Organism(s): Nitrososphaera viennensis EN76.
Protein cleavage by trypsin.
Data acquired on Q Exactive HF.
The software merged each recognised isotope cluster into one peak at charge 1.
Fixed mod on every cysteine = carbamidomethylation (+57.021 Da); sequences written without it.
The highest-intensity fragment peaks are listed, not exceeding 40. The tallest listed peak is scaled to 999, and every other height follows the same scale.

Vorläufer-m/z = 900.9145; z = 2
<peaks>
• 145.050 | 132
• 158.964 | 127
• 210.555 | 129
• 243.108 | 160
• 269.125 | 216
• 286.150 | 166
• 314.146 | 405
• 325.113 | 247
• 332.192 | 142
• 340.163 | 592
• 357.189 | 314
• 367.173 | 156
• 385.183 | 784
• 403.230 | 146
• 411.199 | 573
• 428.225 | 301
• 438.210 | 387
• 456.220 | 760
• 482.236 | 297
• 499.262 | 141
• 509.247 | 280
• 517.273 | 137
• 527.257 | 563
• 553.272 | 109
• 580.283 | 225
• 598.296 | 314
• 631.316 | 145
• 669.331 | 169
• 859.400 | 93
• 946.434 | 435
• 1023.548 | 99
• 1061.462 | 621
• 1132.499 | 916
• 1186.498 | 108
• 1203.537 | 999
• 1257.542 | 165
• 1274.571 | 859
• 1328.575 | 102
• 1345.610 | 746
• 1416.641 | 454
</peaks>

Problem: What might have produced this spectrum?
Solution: {"AAGGGAAAAAADSNNNNANAK": "99%"}

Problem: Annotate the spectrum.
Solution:
y3 +NAK: 332.192
y4 +A: 403.230
y5 +N: 517.273
y6 +N: 631.316
y8 +NN: 859.400
y9 +S: 946.434
y10 +D: 1061.462
y11 +A: 1132.499
y12 +A: 1203.537
y13 +A: 1274.571
y14 +A: 1345.610
y15 +A: 1416.641
b5: 314.146
b6 +A: 385.183
b7 +A: 456.220
b8 +A: 527.257
b9 +A: 598.296
b10 +A: 669.331
y12-NH3: 1186.498
y13-NH3: 1257.542
y14-NH3: 1328.575
b6-H2O: 367.173
b7-H2O: 438.210
b8-H2O: 509.247
b9-H2O: 580.283
a5: 286.150
a6: 357.189
a7: 428.225
a8: 499.262
internal AGGG: 243.108

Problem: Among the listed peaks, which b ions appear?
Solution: b5, b6, b7, b8, b9 and b10.

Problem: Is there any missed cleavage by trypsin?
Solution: No, none.

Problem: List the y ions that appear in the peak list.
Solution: y3, y4, y5, y6, y8, y9, y10, y11, y12, y13, y14 and y15.